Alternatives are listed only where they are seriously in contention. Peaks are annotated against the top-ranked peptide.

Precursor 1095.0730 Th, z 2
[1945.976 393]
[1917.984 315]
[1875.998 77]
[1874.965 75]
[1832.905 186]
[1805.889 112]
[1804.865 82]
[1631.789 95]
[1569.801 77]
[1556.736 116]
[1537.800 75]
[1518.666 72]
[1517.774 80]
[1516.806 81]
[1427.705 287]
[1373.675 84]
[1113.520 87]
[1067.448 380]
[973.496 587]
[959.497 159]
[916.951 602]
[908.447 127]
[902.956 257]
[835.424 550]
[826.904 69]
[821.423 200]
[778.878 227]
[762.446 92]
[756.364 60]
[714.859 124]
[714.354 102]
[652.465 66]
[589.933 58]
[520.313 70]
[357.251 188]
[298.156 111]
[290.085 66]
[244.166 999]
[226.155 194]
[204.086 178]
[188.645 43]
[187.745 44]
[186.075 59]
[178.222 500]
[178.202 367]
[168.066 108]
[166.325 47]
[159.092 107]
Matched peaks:
* 244.166 = y2
* 357.251 = y3
* 520.313 = y4
* 762.446 = y6
* 1874.965 = y15
* 1427.705 = b11
* 714.354 = b11++
* 1556.736 = b12
* 778.878 = b12++
* 835.424 = b13++
* 1832.905 = b14
* 916.951 = b14++
* 1945.976 = b15
* 973.496 = b15++
* 226.155 = y2-H2O
* 298.156 = b2-NH3
* 826.904 = b13-NH3++
* 908.447 = b14-NH3++
* 1917.984 = a15
* 159.092 = W immonium
* 714.859 = b11++ M+1
Peptide matches:
1. WKDSLEFRHIDELYLPK (0.90)
Elemental formula: C103H153N25O28
Bond coverage: 6 of 16
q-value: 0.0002
Order taken from the database: W1-K2, D3-D11, P16-K17

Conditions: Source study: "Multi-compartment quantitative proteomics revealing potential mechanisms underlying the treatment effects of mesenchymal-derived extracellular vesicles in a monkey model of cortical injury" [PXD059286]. The sample was prepared from Macaca mulatta. Experimental condition: material: depleted plasma; health: cortical injury of primary motor cortex; time: 14 days after injury (before second infusion). Protease for the digest: trypsin. Note that the data were acquired on Orbitrap Fusion Lumos with HCD fragmentation.